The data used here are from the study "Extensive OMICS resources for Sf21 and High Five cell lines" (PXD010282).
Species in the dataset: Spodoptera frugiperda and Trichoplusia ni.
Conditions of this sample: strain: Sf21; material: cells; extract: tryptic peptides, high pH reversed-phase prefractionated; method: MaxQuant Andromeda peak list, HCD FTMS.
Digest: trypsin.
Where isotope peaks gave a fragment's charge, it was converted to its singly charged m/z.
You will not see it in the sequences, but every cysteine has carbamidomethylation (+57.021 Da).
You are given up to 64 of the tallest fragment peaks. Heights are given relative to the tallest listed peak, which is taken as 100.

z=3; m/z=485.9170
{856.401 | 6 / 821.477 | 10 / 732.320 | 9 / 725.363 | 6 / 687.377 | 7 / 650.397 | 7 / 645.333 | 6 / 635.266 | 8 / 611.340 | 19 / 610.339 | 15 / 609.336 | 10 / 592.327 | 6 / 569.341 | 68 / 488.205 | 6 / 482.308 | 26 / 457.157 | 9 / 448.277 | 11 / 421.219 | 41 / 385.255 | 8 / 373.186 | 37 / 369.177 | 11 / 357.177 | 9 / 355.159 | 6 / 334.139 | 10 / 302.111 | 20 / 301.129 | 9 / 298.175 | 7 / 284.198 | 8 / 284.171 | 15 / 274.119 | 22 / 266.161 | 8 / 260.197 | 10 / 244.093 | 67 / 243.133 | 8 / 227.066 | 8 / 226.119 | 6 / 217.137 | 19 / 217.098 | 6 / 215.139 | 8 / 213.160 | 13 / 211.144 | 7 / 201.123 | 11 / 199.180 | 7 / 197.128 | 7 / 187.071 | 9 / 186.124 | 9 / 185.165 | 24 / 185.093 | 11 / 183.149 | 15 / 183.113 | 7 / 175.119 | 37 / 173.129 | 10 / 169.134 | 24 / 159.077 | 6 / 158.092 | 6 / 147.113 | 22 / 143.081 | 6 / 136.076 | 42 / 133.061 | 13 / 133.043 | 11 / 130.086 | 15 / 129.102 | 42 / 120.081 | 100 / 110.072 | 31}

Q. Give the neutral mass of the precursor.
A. In daltons, 1454.729, from (m/z − 1.00728) × 3.

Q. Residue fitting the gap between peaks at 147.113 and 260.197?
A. gap=113.084; residue=leucine or isoleucine (L/I); residue mass=113.084

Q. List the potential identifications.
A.
* FDDKEPIYSTLK - 99%

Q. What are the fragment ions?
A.
120.081 imm(F)
129.102 y1-H2O
136.076 imm(Y)
147.113 y1
611.340 y5
130.086 y1-NH3
448.277 y4
821.477 y7
260.197 y2
732.320 b6
635.266 b5